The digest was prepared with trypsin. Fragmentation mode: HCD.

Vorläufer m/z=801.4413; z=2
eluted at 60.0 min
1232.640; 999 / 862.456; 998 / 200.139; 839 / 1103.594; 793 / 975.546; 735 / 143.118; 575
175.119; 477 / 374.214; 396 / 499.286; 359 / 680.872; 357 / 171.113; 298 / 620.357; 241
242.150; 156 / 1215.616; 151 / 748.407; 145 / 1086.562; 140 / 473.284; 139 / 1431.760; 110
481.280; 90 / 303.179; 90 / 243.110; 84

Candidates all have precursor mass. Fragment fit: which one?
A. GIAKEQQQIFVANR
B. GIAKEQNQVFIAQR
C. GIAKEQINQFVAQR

Answer: C

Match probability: 99%
Assignments: y1 at 175.119; y2 at 303.179; y3 at 374.214; y4 at 473.284; y5 at 620.357; y6 at 748.407; y7 at 862.456; y8 at 975.546; y9 at 1103.594; y10 at 1232.640; y11^2+ at 680.872; y12 at 1431.760; b2 at 171.113; b3 at 242.150; b5 at 499.286; y9-NH3 at 1086.562; y10-NH3 at 1215.616; b5-H2O at 481.280; a2 at 143.118; int AK at 200.139; int NQ at 243.110